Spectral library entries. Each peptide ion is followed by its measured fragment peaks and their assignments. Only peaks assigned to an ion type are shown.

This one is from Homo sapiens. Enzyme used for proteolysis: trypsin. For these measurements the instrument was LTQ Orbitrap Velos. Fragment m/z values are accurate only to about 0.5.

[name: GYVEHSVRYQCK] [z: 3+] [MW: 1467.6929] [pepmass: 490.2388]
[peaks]
{192.99, 13} <a2>
{220.96, 7} <b2>
{320.15, 2} <b3>
{417.02, 21} <y10+++>
{442.24, 4} <y7++>
{471.34, 7} <y11+++>
{510.71, 11} <y8++>
{566.25, 4} <y9-H2O++>
{575.22, 30} <y9++>
{616.00, 6} <y10-H2O++>
{624.94, 100} <y10++>
{661.75, 4} <b11++>
END
Estimated confidence: near certain